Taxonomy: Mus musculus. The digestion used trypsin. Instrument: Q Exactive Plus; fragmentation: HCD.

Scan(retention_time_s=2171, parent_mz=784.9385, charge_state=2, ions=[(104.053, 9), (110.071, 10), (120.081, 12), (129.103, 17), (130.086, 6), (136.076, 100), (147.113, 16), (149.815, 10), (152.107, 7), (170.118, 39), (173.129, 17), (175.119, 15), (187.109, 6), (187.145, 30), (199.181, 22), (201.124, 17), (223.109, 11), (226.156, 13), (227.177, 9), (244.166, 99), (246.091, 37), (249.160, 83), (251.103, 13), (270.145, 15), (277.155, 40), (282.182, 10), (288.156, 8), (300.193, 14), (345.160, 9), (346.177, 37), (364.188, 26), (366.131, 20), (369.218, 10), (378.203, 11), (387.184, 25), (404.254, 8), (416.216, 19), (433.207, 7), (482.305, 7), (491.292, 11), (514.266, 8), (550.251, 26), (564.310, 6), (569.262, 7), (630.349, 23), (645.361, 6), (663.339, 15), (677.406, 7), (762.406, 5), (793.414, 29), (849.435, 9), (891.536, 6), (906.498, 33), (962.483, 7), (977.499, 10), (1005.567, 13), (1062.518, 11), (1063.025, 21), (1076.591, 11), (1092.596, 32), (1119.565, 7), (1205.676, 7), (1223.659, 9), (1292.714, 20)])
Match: LYSLSVLYK(hib)GDPK 0.90
Modifications: hydroxyisobutyrylation on K9
Molecular formula: C74H117N15O22
Theoretical neutral mass: 1567.8498 Da
Explained intensity: 65%
From protein: Synaptobrevin homolog YKT6 (Ykt6, Q9CQW1)
Location: 3-15
Peak identities: 129.103 y1-H2O; 130.086 y1-NH3; 136.076 imm Y; 147.113 y1; 173.129 internal SL-CO; 187.109 internal SV; 201.124 internal SL; 223.109 internal YS-CO; 226.156 y2-H2O; 244.166 y2; 249.160 a2; 251.103 internal YS; 270.145 internal SLS-H2O; 277.155 b2; 282.182 internal LSV-H2O; 288.156 internal SLS; 300.193 internal LSV; 346.177 b3-H2O; 364.188 b3; 378.203 internal YK(hib); 416.216 y4; 491.292 internal LYK(hib); 550.251 internal YK(hib)GD; 564.310 b5; 630.349 y5; 645.361 b6-H2O; 793.414 y6; 906.498 y7; 1005.567 y8; 1092.596 y9; 1205.676 y10; 1292.714 y11